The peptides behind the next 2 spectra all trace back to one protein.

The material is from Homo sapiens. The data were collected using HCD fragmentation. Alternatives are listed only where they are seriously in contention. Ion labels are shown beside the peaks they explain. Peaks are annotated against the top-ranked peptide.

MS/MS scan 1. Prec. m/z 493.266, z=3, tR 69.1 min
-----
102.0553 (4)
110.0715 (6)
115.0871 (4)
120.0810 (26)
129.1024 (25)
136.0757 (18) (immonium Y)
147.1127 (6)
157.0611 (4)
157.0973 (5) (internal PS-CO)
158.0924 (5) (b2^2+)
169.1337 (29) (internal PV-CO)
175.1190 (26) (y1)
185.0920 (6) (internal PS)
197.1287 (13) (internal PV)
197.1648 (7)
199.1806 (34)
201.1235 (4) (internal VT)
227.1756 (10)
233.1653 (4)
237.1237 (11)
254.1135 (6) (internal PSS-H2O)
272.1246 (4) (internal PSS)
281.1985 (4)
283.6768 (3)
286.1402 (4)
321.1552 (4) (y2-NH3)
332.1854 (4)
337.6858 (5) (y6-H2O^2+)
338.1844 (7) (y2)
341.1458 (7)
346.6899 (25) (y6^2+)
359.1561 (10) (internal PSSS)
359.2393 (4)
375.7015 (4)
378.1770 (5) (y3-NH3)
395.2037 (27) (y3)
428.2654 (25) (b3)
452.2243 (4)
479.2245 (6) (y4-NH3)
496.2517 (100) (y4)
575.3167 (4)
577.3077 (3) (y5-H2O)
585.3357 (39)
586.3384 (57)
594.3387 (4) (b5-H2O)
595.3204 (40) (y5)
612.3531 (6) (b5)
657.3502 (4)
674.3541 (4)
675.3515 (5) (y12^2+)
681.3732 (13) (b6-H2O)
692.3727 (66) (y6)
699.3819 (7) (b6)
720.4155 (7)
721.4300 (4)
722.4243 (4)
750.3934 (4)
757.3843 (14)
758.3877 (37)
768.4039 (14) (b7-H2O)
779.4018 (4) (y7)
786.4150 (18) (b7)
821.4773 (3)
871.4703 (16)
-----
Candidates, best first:
1. KWLPSSSPVTGYR, very strong

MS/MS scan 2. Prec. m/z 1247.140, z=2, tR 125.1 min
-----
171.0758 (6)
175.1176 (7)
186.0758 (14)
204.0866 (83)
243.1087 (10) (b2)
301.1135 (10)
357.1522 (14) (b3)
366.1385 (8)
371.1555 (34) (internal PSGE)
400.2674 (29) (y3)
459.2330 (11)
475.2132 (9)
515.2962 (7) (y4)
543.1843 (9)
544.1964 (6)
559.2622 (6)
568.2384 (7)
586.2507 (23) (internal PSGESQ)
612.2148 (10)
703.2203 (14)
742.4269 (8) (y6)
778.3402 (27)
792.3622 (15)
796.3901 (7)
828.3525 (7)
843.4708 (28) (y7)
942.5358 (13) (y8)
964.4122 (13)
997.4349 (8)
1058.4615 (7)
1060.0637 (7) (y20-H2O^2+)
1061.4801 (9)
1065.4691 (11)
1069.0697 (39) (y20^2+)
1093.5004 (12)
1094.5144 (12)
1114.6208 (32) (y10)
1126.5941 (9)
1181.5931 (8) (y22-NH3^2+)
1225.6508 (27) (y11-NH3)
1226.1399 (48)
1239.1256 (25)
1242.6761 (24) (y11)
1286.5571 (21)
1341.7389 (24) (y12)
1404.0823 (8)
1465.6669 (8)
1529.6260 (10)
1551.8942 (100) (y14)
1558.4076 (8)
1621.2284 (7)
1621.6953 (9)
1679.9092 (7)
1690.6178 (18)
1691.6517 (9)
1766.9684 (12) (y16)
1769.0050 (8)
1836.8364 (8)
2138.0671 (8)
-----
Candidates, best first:
1. [Carbamyl]-AQNPSGESQPLVQTAVTNIDRPK, very strong

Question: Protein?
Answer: Fibronectin (FN1, P02751).